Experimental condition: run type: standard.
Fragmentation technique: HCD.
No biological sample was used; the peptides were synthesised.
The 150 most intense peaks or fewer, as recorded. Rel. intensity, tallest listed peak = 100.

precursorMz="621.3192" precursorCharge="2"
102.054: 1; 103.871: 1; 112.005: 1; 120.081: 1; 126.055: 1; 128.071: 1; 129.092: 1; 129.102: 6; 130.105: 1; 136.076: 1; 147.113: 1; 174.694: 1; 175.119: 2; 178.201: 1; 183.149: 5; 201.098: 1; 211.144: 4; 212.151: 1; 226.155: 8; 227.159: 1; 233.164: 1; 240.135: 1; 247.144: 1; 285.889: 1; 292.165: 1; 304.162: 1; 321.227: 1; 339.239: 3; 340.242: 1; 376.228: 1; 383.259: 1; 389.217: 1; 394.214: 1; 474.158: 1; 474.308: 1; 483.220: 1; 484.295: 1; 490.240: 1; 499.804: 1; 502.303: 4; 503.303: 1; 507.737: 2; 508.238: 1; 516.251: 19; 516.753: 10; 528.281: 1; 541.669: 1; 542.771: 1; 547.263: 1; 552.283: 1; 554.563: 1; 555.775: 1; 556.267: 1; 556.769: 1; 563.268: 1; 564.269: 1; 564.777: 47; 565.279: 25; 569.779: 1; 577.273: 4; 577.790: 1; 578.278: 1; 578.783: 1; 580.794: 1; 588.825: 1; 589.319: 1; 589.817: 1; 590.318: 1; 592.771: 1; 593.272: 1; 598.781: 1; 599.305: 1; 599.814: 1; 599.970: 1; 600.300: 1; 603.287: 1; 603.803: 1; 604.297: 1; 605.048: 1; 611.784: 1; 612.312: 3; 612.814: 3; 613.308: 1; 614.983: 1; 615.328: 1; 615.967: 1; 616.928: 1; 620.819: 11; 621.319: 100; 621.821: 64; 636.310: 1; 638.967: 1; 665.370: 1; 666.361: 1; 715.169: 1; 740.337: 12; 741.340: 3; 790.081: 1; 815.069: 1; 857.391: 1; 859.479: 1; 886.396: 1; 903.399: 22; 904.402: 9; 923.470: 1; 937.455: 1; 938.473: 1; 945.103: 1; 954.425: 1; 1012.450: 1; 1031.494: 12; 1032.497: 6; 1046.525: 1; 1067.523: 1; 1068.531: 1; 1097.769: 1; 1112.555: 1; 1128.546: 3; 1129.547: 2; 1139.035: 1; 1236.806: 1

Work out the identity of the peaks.
y1 +R 175.119
y2 +E 304.162
y3 +W 490.240
y4 +S 577.273
y5 +Y 740.337
y6 +Y 903.399
y7 +K 1031.494
y7(2+) 516.251
y8 +P 1128.546
y8(2+) 564.777
b2 +LP 211.144
b3 +K 339.239
b4 +Y 502.303
b5 +Y 665.370
b7 +SW 938.473
b8 +E 1067.523
y7-NH3(2+) 507.737
y8-H2O(2+) 555.775
y8-NH3(2+) 556.267
b3-H2O 321.227
b4-H2O 484.295
a2 183.149
a4 474.308
parent-H2O(2+) 612.312
parent(2+) 621.319
internal PK 226.155
internal KY 292.165
internal PKY 389.217
internal PKYY 552.283
imm E 102.054
imm Y 136.076
internal PK M+1 227.159
b3 M+1 340.242
b4 M+1 503.303
y7-NH3(2+) M+1 508.238
y7(2+) M+1 516.753
y8-NH3(2+) M+1 556.769
y8(2+) M+1 565.279
y4 M+1 578.278
parent-H2O(2+) M+1 612.814
parent(2+) M+1 621.821
y5 M+1 741.340
y6 M+1 904.402
y7 M+1 1032.497
b8 M+1 1068.531
y8 M+1 1129.547

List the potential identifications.
LPKYYSWER 0.99

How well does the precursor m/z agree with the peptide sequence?
Theory gives m/z 621.3193; the error is then -0.2 ppm.

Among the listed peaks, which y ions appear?
y1, y2, y3, y4, y5, y6, y7 and y8.

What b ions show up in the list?
b2, b3, b4, b5, b7 and b8.

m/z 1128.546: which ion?
The ion observed at m/z 1128.546 is y8. It represents the last 8 residues (PKYYSWER), charge 1+.